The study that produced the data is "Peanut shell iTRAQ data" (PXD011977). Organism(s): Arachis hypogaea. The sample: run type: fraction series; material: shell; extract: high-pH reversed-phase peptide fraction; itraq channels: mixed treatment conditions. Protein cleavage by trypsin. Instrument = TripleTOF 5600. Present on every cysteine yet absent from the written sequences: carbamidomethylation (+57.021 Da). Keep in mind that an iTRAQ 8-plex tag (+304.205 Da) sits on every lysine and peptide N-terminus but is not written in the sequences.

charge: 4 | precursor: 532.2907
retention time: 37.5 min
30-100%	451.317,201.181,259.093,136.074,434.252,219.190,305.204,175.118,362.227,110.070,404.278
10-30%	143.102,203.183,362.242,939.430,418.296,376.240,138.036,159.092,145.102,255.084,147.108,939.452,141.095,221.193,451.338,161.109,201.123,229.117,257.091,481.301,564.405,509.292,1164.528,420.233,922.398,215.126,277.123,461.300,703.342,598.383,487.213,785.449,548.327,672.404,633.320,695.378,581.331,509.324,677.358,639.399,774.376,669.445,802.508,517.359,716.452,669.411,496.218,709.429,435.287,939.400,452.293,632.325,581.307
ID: EFNEDIELYAFK
How sure: very high
PTMs: only the fixed ones
Chemical formula: C85[13C]14H148N20[15N]2O29
Monoisotopic mass: 2125.1193 Da
Precursor mass error: +6.8 ppm
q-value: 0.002
Neutral mass: 2125.134 Da
Annotated peaks: 451.317 y1, 136.074 immonium Y, 434.252 b1, 939.430 b5, 1164.528 b7-NH3, 922.398 b5-NH3, 598.383 y2, 695.378 b3, 581.331 b2, 677.358 b3-H2O, 669.411 y3